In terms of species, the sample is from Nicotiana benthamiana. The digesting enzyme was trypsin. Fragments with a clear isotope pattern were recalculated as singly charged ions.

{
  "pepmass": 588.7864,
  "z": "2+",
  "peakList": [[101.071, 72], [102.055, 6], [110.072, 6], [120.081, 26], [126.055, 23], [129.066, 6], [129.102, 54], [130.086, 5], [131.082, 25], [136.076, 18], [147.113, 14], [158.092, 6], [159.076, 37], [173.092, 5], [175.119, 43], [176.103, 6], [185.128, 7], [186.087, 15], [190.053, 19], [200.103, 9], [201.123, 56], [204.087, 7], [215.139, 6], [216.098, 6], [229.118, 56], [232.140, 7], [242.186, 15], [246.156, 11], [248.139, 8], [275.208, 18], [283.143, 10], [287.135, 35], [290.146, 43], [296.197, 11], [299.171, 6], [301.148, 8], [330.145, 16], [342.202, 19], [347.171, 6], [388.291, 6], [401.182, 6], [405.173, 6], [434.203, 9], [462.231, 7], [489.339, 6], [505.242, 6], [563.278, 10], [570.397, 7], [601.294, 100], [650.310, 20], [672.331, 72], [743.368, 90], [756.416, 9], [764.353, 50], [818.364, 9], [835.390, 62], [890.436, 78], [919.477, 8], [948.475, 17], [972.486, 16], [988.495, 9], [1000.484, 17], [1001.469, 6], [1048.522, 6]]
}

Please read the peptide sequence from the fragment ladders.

Precursor neutral mass is 1175.558 Da (m/z 588.7864, charge state 2+).

y-ion series, C-terminus onward, starting at 19.018 (water plus a proton):
y1 175.119: +156.101 = R
y2 290.146: +115.027 = D
y3 405.173: +115.027 = D
y5 601.294: +196.121 = a gap that could be P + V
y6 672.331: +71.037 = A
y7 743.368: +71.037 = A
y8 890.436: +147.068 = F
Final y -> MH+: 286.13 = a gap that this step does not resolve

b ladder, starting at 1.007 for a proton, read from the N-terminus:
b2 159.076: +158.069 = a gap that could be A + S, or G + T
b3 287.135: +128.059 = Q
b4 434.203: +147.068 = F
b5 505.242: +71.039 = A

Putting the steps together: [158.069 Da]QFAA[196.121 Da]DDR. This is not a full sequence.

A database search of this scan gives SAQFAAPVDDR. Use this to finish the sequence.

The gap of 158.069 is SA, calculated 158.069.
The gap of 196.121 is PV, calculated 196.121.
Peptide mass: 1175.557 Da (calculated).

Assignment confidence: 99%
Ions assigned:
* 101.071 = Q immonium
* 120.081 = F immonium
* 131.082 = a2
* 158.092 = y1-NH3
* 159.076 = b2
* 175.119 = y1
* 200.103 = AQ internal
* 287.135 = b3
* 290.146 = y2
* 301.148 = y5 2+
* 347.171 = AQF internal
* 405.173 = y3
* 434.203 = b4
* 505.242 = b5
* 601.294 = y5
* 672.331 = y6
* 743.368 = y7
* 890.436 = y8
* 1000.484 = y9-H2O
* 1001.469 = y9-NH3